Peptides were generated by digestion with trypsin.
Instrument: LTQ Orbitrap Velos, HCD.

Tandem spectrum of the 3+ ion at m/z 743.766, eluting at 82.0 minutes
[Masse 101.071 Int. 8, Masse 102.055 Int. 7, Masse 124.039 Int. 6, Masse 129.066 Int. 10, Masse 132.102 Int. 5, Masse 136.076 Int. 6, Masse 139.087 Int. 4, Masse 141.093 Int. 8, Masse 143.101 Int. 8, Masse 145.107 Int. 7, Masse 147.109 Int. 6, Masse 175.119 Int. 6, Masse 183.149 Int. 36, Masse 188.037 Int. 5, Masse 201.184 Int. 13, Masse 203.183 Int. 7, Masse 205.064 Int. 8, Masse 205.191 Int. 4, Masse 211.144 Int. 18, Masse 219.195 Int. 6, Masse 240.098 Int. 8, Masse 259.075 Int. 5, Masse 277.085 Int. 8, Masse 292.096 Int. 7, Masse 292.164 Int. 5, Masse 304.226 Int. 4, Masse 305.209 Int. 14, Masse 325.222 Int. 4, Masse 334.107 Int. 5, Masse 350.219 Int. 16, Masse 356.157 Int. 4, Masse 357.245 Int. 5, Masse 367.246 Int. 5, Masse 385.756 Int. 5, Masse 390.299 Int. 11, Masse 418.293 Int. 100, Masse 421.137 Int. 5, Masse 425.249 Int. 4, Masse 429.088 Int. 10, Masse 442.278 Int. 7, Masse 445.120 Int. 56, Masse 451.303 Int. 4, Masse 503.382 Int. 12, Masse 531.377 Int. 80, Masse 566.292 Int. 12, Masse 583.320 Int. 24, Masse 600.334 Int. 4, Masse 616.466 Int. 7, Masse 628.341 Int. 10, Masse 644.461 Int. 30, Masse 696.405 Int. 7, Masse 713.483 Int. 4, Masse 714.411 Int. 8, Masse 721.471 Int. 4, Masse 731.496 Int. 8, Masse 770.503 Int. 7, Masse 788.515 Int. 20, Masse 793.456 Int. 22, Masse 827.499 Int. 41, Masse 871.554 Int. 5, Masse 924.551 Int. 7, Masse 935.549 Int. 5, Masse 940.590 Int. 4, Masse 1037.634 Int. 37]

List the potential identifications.
[iTRAQ8plex]-LLISGM[Oxidation]EQPLPLRTDLI, almost certain, 99%

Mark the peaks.
132.102: y1, 827.499: y7, 940.590: y8, 1037.634: y9, 418.293: b1, 531.377: b2, 644.461: b3, 731.496: b4, 788.515: b5, 935.549: b6, 600.334: y5-NH3, 713.483: b4-H2O, 770.503: b5-H2O, 871.554: b6-CH4SO, 390.299: a1, 503.382: a2, 616.466: a3, 183.149: int(PL-CO), 205.064: int(GM[Oxidation]), 211.144: int(PL), 259.075: int(M[Oxidation]E-H2O), 277.085: int(M[Oxidation]E), 292.096: int(SGM[Oxidation]), 334.107: int(GM[Oxidation]E), 367.246: int(PLR), 421.137: int(SGM[Oxidation]E), 583.320: int(PLRTD), 696.405: int(PLRTDL), 101.071: imm Q, 102.055: imm E, 305.209: intact tag

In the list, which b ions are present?
b1, b2, b3, b4, b5 and b6.

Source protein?
Stimulator of interferon genes protein (Sting1, F1M391, Rattus norvegicus), residues 363 to 379.

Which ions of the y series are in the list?
y1, y7, y8 and y9.